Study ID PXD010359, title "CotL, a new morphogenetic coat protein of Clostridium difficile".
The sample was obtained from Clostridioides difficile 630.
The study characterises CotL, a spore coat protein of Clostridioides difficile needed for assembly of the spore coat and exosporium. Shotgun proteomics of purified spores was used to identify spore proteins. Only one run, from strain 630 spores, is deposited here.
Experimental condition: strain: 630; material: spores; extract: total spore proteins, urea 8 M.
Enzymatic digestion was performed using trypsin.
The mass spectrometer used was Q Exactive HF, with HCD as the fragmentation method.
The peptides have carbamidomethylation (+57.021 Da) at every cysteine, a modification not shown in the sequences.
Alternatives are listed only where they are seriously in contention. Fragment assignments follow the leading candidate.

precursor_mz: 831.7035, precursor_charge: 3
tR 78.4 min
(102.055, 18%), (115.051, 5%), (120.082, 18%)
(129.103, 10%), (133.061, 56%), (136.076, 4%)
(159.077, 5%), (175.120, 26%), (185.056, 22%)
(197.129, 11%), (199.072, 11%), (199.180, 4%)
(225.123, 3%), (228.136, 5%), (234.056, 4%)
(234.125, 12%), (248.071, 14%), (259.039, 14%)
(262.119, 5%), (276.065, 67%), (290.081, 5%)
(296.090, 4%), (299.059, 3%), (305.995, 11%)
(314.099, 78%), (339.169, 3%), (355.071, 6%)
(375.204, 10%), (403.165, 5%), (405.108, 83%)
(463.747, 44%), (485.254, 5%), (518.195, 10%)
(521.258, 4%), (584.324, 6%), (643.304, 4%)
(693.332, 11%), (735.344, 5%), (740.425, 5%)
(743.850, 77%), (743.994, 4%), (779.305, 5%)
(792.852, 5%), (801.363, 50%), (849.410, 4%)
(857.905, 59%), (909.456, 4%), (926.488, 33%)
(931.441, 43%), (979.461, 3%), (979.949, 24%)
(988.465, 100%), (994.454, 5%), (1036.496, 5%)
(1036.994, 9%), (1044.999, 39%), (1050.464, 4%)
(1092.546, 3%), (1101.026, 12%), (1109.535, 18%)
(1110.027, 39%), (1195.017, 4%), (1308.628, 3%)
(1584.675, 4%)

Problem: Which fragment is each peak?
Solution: 102.055 is immonium E, 120.082 is immonium F, 136.076 is immonium Y, 175.120 is y1+, 228.136 is int. IN, 234.125 is int. NF-CO, 248.071 is a2+, 262.119 is int. NF, 276.065 is b2+, 290.081 is int. CE, 375.204 is int. INF, 403.165 is int. CEI, 405.108 is b3+, 463.747 is y7++, 485.254 is y3+, 518.195 is b4+, 521.258 is y8++, 584.324 is y4+, 693.332 is y11++, 735.344 is y12-NH3++, 740.425 is y5+, 743.850 is y12++, 779.305 is b6+, 792.852 is y13-NH3++, 801.363 is y13++, 857.905 is y14++, 909.456 is y7-NH3+, 926.488 is y7+, 931.441 is y15++, 979.461 is y16-H2O++, 979.949 is y16-NH3++, 988.465 is y16++, 1036.496 is y17-NH3++, 1036.994 is y17-NH3++ M+1, 1044.999 is y17++, 1101.026 is y18-NH3++, 1109.535 is y18++, 1110.027 is y18++ M+1, 1584.675 is y13-NH3+

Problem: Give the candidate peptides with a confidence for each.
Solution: DCEINFLDTTNEDGERVYFR
Est. probability: 99%

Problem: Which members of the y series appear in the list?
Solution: y1, y3, y4, y5, y7, y8, y11, y12, y13, y14, y15, y16, y17 and y18.

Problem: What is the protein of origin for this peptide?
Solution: Uridine kinase (CD630_05570, Q189A1), residues 60 to 79.

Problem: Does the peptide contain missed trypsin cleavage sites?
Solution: Missed after R16; count 1.

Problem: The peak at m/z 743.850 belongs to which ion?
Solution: For m/z 743.850, the assignment is y12++: the last 12 residues (TTNEDGERVYFR), charge 2+.